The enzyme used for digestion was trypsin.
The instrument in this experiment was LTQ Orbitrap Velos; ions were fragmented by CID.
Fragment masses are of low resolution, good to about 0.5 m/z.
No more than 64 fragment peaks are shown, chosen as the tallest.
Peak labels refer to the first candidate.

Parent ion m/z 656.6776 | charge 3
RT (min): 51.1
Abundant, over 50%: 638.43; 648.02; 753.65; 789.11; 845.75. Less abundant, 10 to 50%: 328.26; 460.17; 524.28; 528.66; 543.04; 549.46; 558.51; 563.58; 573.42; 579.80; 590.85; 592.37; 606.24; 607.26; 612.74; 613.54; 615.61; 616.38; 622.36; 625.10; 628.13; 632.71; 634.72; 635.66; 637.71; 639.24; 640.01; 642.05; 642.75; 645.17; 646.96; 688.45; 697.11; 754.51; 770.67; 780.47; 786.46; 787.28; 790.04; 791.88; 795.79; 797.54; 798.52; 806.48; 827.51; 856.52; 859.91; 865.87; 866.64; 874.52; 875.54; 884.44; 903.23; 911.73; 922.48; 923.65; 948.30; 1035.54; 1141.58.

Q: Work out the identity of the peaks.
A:
558.51,y5
827.51,y8 +GDP
884.44,y9 +G
625.10,y13^2+
697.11,y15^2+ +SG
753.65,y16^2+ +L
789.11,y17^2+ +A
845.75,y18^2+ +L
903.23,y19^2+ +D
543.04,b11^2+
1141.58,b12 +G
911.73,b19^2+
638.43,y6-17

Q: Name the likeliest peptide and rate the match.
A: YDLALSGHGGLGGDPAILNK
Estimated confidence: very strong, 99%
Competing matches: n/a

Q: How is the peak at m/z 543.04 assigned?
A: m/z 543.04 = b11^2+; the first 11 residues (YDLALSGHGGL), charge 2+.

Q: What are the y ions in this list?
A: y5, y8, y9, y13, y15, y16, y17, y18 and y19.

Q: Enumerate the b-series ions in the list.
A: b11, b12 and b19.